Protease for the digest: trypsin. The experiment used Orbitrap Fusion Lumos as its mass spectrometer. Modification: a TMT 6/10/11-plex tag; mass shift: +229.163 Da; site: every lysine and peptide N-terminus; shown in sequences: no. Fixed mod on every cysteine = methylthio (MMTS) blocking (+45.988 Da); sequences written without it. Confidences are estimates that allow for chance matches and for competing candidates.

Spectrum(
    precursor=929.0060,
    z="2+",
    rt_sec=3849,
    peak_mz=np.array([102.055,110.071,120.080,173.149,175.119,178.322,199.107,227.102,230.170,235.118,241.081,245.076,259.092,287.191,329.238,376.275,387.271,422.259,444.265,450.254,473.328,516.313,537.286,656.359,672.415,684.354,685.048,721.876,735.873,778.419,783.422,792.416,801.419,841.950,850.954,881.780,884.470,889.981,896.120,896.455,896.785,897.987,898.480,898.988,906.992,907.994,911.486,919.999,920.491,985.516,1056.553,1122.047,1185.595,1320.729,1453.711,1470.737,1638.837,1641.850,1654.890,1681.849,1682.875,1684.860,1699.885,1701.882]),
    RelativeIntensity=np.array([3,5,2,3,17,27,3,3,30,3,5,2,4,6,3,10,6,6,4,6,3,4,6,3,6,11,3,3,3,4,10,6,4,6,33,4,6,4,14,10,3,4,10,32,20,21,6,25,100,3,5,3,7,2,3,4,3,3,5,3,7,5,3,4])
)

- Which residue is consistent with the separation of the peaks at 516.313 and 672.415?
  gap=156.102; residue=arginine (R); residue mass=156.101

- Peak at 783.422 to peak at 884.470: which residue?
  With a residue mass of 101.048, threonine (T) matches the gap of 101.048.

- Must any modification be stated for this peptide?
  No, nothing to report.

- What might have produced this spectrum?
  {"GYSFVTTAEREIVR": 0.99}

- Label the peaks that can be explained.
  102.06 → imm E
120.08 → imm F
175.12 → y1
230.17 → tag ion
287.19 → b1
387.27 → y3
422.26 → a2
450.25 → b2
516.31 → y4
537.29 → b3
656.36 → a4
672.42 → y5
684.35 → b4
735.87 → b11^2
783.42 → b5
792.42 → b12^2
841.95 → b13^2
884.47 → b6
920.00 → precursor-18^2
920.49 → precursor-17^2
985.52 → b7
1056.55 → b8
1185.60 → b9
1320.73 → y11
1453.71 → b11-17
1470.74 → b11

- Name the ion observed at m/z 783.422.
  m/z 783.422: b5, the first 5 residues (GYSFV), charge 1+.

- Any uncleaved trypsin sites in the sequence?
  Yes: after R10 (1 in all).

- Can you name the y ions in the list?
  y1, y3, y4, y5 and y11.

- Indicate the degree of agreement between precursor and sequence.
  Theoretical m/z = 929.0070, thus error = -1.1 ppm.